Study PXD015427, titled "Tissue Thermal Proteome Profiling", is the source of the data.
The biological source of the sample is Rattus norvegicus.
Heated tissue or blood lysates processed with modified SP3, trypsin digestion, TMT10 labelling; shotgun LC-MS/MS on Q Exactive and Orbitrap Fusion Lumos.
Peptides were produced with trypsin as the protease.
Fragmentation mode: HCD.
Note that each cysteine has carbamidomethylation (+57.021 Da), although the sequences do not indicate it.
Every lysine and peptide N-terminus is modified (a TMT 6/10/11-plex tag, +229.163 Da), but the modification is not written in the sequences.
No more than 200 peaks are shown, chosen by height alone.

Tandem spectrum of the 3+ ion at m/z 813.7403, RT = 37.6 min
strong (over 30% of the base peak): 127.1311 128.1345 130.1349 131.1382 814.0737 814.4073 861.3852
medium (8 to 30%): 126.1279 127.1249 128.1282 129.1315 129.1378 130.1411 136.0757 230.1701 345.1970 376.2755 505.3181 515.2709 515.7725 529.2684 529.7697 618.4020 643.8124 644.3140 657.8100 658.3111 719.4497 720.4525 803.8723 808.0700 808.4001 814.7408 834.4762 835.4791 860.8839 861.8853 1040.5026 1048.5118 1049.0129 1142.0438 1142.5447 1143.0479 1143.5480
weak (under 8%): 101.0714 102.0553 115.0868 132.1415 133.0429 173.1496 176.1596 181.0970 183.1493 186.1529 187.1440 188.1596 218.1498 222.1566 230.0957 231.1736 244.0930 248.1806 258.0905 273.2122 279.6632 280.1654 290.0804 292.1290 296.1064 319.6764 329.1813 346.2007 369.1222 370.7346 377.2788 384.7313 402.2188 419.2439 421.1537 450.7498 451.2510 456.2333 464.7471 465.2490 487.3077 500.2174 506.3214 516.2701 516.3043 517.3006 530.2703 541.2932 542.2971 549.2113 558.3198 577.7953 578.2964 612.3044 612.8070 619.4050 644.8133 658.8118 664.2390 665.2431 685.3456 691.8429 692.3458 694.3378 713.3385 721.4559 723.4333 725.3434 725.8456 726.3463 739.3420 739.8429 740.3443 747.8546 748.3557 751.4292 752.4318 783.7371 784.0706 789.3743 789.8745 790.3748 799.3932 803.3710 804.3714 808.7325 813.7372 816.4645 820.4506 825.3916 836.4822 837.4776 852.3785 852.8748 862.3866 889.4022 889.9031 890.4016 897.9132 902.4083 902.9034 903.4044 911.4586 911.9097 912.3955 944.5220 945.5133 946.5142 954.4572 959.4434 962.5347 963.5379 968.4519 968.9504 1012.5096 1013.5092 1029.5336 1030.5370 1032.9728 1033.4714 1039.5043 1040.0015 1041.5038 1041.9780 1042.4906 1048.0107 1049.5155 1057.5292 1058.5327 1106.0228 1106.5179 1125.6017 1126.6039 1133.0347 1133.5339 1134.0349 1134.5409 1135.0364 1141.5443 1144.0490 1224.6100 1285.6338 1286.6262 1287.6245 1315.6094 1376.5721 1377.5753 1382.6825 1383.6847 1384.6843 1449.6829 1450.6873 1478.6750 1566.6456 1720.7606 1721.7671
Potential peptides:
- DGRPLCEPCYQDTLEK (prob. 0.99)
Modifications: only the fixed ones
Molecular formula: C98[13C]8H169N25[15N]2O34S2
Theoretical neutral mass: 2438.1976 Da
Intensity explained: 58%
Source protein: Filamin binding LIM protein 1 (Fblim1, A0ABK0LP70)
Location: 406-421
Observed mass: 2438.199 Da
What each peak is: reporter = 131.1382; reporter = 127.1311; reporter = 128.1345; reporter = 130.1349; reporter = 130.1411; reporter = 129.1315; reporter = 126.1279; reporter = 128.1282; whole tag = 230.1701; reporter = 129.1378; y1 = 376.2755; reporter = 127.1249; y4 = 719.4497; y2 = 505.3181; b1 = 345.1970; y5 = 834.4762; b7++ = 529.2684; prec-NH3+++ M+1 = 808.4001; y3 = 618.4020; b12++ = 860.8839; b7++ M+1 = 529.7697; immonium Y = 136.0757; y4 M+1 = 720.4525; b9++ M+1 = 658.3111; prec-NH3+++ = 808.0700; y5 M+1 = 835.4791; b9++ = 657.8100; b7-NH3 = 1040.5026; b3-NH3 = 541.2932; y9 M+1 = 1383.6847; y6 = 962.5347; b7-NH3 M+1 = 1041.5038; PC internal = 258.0905; y2 M+1 = 506.3214; prec-NH3+++ M+2 = 808.7325; b5-NH3 = 751.4292; b7 = 1057.5292; y3 M+1 = 619.4050; y6 M+1 = 963.5379; b7 M+1 = 1058.5327; y9 = 1382.6825; y1 M+1 = 377.2788; b13-NH3++ = 902.9034; PC-CO internal = 230.0957; y7 = 1125.6017; b3 = 558.3198; y7 M+1 = 1126.6039; y6-NH3 = 945.5133; immonium C(cam) = 133.0429; b8++ = 577.7953; b11++ = 803.3710; a7 = 1029.5336; b9++ M+2 = 658.8118; b5-NH3 M+1 = 752.4318; b4-NH3++ = 319.6764; a7 M+1 = 1030.5370; whole tag M+1 = 231.1736; y6-NH3 M+1 = 946.5142; b6++ = 464.7471; b13-NH3++ M+1 = 903.4044; b8++ M+1 = 578.2964; b3++ = 279.6632; b10++ = 739.3420; y9 M+2 = 1384.6843; PCYQD internal = 664.2390; b7++ M+2 = 530.2703; b6++ M+1 = 465.2490; b12 M+1 = 1721.7671; b1 M+1 = 346.2007; y2-H2O = 487.3077; b6-NH3 = 911.4586; b3-NH3 M+1 = 542.2971; y15++ = 1048.0107; y9++ M+1 = 692.3458; PCYQ internal = 549.2113; b5++ = 384.7313; prec+++ = 813.7372; CE internal = 290.0804; immonium E = 102.0553; PCY internal = 421.1537; y4 M+2 = 721.4559; y10-NH3++ = 747.8546; b12 = 1720.7606; PLCE internal = 500.2174; y5 M+2 = 836.4822; reporter M+1 = 132.1415; b12-NH3++ = 852.3785; immonium Q = 101.0714; PCYQD internal M+1 = 665.2431; b2 = 402.2188; YQ internal = 292.1290; y5-H2O = 816.4645; y8 = 1285.6338; b13-H2O++ = 902.4083; QD internal = 244.0930; y9++ = 691.8429; b14-NH3++ = 959.4434; y6-H2O = 944.5220; b12-NH3++ M+1 = 852.8748; b6-NH3++ = 456.2333